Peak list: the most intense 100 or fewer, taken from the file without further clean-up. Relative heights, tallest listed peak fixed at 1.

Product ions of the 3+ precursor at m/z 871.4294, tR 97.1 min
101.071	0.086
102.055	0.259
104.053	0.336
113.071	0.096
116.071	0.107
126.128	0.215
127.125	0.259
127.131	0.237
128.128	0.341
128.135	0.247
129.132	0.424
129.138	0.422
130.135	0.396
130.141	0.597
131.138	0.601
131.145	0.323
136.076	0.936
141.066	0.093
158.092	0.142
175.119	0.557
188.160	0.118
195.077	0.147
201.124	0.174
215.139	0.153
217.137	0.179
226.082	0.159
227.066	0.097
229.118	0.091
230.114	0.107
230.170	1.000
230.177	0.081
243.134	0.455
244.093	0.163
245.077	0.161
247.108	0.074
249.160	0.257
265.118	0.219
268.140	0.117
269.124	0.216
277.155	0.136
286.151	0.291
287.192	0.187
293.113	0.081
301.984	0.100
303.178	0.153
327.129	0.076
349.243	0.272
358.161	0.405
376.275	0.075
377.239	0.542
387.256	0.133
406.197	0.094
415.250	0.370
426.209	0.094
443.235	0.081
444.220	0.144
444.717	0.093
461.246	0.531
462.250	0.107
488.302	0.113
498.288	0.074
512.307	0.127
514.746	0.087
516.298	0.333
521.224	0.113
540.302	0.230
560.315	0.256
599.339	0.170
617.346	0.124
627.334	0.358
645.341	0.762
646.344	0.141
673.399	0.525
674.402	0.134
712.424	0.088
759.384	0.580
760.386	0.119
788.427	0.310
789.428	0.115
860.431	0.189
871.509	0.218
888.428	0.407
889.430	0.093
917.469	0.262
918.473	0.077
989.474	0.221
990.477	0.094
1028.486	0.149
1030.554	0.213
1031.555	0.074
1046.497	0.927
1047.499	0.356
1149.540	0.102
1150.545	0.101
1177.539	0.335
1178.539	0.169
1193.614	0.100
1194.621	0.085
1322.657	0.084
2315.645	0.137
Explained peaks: 175.12 y1, 303.18 y2, 461.25 y4, 560.32 y5, 673.40 y6, 788.43 y7, 917.47 y8, 1030.55 y9, 1193.61 y10, 1322.66 y11, 287.19 b1, 415.25 b2, 516.30 b3, 645.34 b4, 759.38 b5, 888.43 b6, 989.47 b7, 1046.50 b8, 1177.54 b9, 158.09 y1-NH3, 286.15 y2-NH3, 443.24 y4-H2O, 444.22 y4-NH3, 498.29 b3-H2O, 627.33 b4-H2O, 1028.49 b8-H2O, 387.26 a2, 488.30 a3, 617.35 a4, 860.43 a6, 1149.54 a9, 201.12 internal DI-CO, 215.14 internal LE-CO, 226.08 internal EN-H2O, 227.07 internal ED-H2O, 229.12 internal DI, 230.11 internal QT, 243.13 internal LE, 244.09 internal EN, 245.08 internal ED, 249.16 internal YL-CO, 265.12 internal EY-CO, 277.16 internal YL, 293.11 internal EY, 358.16 internal LED, 406.20 internal LEY, 521.22 internal YLED, 101.07 immonium Q, 102.06 immonium E, 104.05 immonium M, 136.08 immonium Y, 230.17 whole tag, 126.13 tag reporter, 127.13 tag reporter, 127.13 tag reporter, 128.13 tag reporter, 128.14 tag reporter, 129.13 tag reporter, 129.14 tag reporter, 130.14 tag reporter, 130.14 tag reporter, 131.14 tag reporter, 131.15 tag reporter, 462.25 y4 isotope, 646.34 b4 isotope, 674.40 y6 isotope, 760.39 b5 isotope, 789.43 y7 isotope, 889.43 b6 isotope, 918.47 y8 isotope, 990.48 b7 isotope, 1031.56 y9 isotope, 1047.50 b8 isotope, 1150.55 a9 isotope, 1178.54 b9 isotope, 1194.62 y10 isotope
Leading candidate: (tmt)-GQTENETGMLEYLEDIVGTQR - secure
Molecular formula: C107[13C]4H179N28[15N]O41S
Theoretical neutral mass: 2611.2639 Da
Error: +1.0 ppm
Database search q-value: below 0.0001
From protein: Structural maintenance of chromosomes protein (glu, Q9U6I2)
Species: Drosophila melanogaster
Observed mass: 2611.266 Da

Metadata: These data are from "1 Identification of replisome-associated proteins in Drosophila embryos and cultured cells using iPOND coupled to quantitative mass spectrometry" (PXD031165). The sample comes from Drosophila melanogaster. The sample: material: whole embryos; time: 3-5 h after egg laying (post-MZT); extract: iPOND streptavidin pull-down of EdU-labelled nascent chromatin; multiplexed conditions: EdU pulse and thymidine chase replicates. Peptides were produced with trypsin as the protease. Tandem mass spectra were obtained by HCD.